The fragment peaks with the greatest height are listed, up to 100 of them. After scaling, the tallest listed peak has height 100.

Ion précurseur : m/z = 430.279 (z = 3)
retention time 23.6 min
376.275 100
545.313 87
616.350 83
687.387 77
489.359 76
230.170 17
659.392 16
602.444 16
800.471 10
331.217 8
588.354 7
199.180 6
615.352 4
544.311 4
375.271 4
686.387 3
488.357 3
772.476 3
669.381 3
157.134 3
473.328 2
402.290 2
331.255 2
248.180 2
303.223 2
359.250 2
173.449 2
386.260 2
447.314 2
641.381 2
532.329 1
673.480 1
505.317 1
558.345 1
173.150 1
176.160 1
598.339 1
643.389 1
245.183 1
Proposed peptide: [TMT6plex]-TVDAALIK[TMT6plex] - very strong
Molecular formula: C53[13C]8H107N11[15N]2O16 | Matched intensity: 91% | Backbone bonds with an ion: 6 of 7 | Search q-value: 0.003 | Precursor neutral mass: 1287.815 Da
Ions assigned: 230.170: cleaved tag, 245.183: y2^2, 303.223: a1, 331.217: b1, 359.250: y1-NH3, 376.275: y1, 402.290: a2, 489.359: y2, 545.313: b3, 588.354: a4, 598.339: b4-H2O, 602.444: y3, 616.350: b4, 659.392: a5, 669.381: b5-H2O, 673.480: y4, 687.387: b5, 772.476: a6, 800.471: b6

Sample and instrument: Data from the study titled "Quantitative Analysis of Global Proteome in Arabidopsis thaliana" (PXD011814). The sample was obtained from Arabidopsis thaliana. The sample: material: seedling. Enzyme used for proteolysis: trypsin. Fragment spectra were generated by HCD and measured on Q Exactive.